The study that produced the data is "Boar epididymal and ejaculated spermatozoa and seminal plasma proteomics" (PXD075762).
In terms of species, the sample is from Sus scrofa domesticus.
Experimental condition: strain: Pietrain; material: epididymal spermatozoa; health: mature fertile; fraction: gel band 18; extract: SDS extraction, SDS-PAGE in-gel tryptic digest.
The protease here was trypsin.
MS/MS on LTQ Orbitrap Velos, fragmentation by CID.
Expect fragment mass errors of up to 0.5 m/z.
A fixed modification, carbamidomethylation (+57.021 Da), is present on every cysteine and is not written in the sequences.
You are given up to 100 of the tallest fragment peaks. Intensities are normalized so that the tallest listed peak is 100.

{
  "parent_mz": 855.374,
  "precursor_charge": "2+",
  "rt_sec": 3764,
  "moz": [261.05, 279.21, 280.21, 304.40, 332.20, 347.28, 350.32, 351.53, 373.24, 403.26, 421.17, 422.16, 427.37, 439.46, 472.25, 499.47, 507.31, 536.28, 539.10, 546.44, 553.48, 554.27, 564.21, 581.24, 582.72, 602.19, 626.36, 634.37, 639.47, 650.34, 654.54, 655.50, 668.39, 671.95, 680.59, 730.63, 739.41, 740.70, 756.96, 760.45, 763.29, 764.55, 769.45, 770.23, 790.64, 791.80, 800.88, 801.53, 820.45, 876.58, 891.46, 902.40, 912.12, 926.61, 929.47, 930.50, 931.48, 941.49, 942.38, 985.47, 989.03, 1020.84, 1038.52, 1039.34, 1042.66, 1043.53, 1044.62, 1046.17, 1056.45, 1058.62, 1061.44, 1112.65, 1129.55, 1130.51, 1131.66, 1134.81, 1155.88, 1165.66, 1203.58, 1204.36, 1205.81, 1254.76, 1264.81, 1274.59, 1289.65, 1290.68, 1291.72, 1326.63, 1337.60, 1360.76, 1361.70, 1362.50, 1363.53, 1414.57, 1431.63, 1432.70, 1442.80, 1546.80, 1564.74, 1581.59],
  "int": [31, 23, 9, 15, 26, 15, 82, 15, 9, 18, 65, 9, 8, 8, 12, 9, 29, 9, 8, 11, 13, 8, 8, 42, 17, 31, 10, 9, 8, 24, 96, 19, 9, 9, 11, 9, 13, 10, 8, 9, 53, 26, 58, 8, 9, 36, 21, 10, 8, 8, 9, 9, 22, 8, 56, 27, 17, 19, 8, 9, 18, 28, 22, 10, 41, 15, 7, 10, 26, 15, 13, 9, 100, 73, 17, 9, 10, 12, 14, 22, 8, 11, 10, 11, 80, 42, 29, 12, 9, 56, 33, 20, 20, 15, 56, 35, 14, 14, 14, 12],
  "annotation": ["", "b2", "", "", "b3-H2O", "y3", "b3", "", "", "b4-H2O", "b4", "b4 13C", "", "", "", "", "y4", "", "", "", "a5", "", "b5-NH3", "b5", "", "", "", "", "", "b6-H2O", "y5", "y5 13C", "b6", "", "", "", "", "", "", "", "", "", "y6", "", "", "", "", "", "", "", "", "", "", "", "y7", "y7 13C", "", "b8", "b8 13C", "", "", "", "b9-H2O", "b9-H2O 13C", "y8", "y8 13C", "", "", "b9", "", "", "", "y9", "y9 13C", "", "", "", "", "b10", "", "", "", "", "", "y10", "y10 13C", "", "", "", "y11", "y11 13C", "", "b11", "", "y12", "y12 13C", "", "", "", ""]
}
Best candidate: [Formyl]-HLAACSLCDFCSLK 60%